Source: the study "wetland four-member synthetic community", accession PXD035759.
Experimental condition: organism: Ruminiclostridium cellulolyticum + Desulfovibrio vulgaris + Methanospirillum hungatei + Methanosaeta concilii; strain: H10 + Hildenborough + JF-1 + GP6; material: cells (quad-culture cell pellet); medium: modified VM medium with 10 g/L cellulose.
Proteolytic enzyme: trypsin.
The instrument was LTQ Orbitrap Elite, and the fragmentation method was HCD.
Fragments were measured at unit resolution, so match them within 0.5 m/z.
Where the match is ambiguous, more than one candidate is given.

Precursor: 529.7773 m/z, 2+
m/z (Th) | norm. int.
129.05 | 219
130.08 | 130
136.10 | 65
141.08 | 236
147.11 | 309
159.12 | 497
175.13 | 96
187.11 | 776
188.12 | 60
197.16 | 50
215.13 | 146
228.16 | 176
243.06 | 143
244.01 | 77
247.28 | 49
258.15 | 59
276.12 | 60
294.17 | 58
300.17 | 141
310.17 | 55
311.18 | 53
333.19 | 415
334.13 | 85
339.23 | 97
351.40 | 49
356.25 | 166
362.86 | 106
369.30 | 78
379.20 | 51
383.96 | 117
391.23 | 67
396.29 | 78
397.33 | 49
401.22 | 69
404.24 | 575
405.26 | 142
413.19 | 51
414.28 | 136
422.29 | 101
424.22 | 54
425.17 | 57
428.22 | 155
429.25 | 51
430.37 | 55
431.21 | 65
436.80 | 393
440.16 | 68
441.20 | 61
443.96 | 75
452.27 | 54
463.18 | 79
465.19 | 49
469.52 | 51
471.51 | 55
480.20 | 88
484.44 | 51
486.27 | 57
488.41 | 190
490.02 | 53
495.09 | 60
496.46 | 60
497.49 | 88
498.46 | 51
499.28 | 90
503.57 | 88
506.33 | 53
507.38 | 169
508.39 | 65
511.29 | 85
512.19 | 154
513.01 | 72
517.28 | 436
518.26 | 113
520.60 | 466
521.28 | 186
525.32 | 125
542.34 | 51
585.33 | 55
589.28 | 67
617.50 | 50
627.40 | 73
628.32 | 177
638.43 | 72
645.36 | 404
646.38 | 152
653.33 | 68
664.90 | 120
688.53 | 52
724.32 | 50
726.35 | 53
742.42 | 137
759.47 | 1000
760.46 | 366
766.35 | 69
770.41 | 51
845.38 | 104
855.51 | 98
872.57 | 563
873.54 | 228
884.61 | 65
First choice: GELNQIAGEK, secure, 99%
PTMs: none | Molecular formula: C44H75N13O17 | Monoisotopic mass: 1057.5404 Da | Bond coverage: 8 of 9 | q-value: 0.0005 | Protein: Peptidase M23 (Ccel_2905, B8I899) | Protein positions: 39-48 | Taxon: Ruminiclostridium cellulolyticum
Labelled peaks:
  129.05 y1-H2O
  147.11 y1
  159.12 a2
  187.11 b2
  258.15 y2-H2O
  276.12 y2
  300.17 b3
  333.19 y3
  396.29 b4-H2O
  404.24 y4
  405.26 y4 M+1
  414.28 b4
  436.80 y8^2+
  499.28 y5-H2O
  517.28 y5
  518.26 y5 M+1
  520.60 p-H2O^2+
  525.32 b5-NH3
  542.34 b5
  628.32 y6-NH3
  638.43 b6-NH3
  645.36 y6
  646.38 y6 M+1
  726.35 b7
  742.42 y7-NH3
  759.47 y7
  760.46 y7 M+1
  766.35 b8-NH3
  855.51 y8-NH3
  872.57 y8
  873.54 y8 M+1